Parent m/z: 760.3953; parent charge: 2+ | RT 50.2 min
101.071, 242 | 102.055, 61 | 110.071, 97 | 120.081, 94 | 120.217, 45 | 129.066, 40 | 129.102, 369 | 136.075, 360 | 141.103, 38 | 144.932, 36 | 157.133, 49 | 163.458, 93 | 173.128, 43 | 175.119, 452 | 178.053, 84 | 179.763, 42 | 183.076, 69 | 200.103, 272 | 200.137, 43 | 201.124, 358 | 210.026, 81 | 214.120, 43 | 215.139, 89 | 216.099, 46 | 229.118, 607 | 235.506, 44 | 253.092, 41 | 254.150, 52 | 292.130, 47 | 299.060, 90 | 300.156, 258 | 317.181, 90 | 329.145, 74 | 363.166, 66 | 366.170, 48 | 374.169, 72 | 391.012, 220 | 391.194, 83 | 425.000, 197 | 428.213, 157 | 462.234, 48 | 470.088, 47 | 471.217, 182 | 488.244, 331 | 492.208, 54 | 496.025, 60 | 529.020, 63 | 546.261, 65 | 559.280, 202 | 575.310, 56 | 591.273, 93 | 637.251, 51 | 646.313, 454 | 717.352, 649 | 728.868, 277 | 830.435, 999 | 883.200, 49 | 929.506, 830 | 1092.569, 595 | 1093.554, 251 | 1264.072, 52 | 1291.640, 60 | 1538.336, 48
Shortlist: {"VEAQYVLASAPTDR": "99%"}
PTMs: none | Formula: C66H106N18O23 | Mass error: +5.4 ppm | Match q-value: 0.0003 | Observed mass: 1518.776 Da
Fragment matches: [(101.071, "Imm-Q"), (102.055, "Imm-E"), (136.075, "Imm-Y"), (175.119, "y1"), (200.103, "int(AQ)"), (201.124, "a2"), (229.118, "b2"), (292.130, "int(QY)"), (300.156, "b3"), (329.145, "int(EAQ)"), (363.166, "int(AQY)"), (374.169, "y3-17"), (391.194, "y3"), (428.213, "b4"), (462.234, "int(AQYV)"), (471.217, "y4-17"), (488.244, "y4"), (492.208, "int(EAQY)"), (559.280, "y5"), (591.273, "b5"), (646.313, "y6"), (717.352, "y7"), (830.435, "y8"), (929.506, "y9"), (1092.569, "y10")]

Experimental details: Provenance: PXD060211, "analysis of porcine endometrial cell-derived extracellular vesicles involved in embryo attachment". In terms of species, the sample is from Sus scrofa domesticus. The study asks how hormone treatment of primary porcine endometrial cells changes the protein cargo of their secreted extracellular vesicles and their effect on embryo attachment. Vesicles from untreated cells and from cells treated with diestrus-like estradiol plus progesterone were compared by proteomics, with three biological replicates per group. Sample details: strain: primary endometrial cells; material: extracellular vesicles from cell culture medium; medium: DMEM without fetal bovine serum. Proteins were digested with trypsin. Analysis was carried out on Q Exactive.